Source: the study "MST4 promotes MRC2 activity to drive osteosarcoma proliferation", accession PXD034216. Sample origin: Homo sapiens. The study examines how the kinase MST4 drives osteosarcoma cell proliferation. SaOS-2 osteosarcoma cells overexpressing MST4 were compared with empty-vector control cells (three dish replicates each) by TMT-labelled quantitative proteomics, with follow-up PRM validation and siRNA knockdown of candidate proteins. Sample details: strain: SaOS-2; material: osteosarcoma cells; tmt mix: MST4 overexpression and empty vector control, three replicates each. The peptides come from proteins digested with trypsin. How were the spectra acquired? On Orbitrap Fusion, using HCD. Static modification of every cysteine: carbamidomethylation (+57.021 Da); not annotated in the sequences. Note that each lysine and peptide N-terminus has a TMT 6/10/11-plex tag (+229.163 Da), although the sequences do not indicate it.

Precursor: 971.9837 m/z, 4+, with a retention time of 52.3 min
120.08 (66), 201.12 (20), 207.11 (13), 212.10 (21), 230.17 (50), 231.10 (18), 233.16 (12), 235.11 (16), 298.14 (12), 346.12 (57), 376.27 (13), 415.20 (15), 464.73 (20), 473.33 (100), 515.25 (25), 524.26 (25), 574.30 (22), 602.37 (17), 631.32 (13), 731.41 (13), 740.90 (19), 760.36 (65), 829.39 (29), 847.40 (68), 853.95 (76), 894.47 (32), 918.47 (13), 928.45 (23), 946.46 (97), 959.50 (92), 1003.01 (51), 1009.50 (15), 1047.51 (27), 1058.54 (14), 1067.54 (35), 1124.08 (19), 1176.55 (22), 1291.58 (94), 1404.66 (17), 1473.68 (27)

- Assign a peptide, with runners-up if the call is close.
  {"SQEGESVTEDISFLESPNPENKDYEEPK": 0.99}

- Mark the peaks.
  120.08 [immonium F], 201.12 [int(VT)], 207.11 [int(SF-CO)], 212.10 [int(PN)], 230.17 [tag ion], 231.10 [int(TE)], 235.11 [int(SF)], 346.12 [int(TED)], 376.27 [y1], 473.33 [y2], 574.30 [b3], 602.37 [y3], 631.32 [b4], 731.41 [y4], 740.90 [y8²⁺], 760.36 [b5], 829.39 [b6-H2O], 847.40 [b6], 853.95 [y10²⁺], 894.47 [y5], 918.47 [a7], 928.45 [b7-H2O], 946.46 [b7], 959.50 [y12²⁺], 1003.01 [y13²⁺], 1009.50 [y6], 1047.51 [b8], 1058.54 [y14-H2O²⁺], 1067.54 [y14²⁺], 1124.08 [y15²⁺], 1176.55 [b9], 1291.58 [b10], 1404.66 [b11], 1473.68 [b12-H2O]